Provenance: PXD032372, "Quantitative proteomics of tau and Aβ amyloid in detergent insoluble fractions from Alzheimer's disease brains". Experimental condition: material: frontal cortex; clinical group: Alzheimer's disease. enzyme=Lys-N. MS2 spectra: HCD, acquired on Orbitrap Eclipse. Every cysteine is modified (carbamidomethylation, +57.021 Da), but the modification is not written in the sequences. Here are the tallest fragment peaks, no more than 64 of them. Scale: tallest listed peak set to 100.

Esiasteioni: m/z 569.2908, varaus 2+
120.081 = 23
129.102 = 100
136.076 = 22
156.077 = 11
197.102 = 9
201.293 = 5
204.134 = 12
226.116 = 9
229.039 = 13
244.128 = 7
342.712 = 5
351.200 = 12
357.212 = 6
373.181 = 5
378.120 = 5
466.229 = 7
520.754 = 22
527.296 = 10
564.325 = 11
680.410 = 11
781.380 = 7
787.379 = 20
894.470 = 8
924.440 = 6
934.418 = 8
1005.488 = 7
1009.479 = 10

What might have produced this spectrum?
- KDLSLDDFKG	99%

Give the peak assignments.
immonium F 120.08
y2+ 204.13
b2-H2O+ 226.12
b2+ 244.13
y3+ 351.20
b3+ 357.21
y4+ 466.23
y7+ 781.38
b7+ 787.38
y9+ 1009.48

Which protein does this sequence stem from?
Thioredoxin-dependent peroxide reductase, mitochondrial (PRDX3, P30048), residues 83 to 92.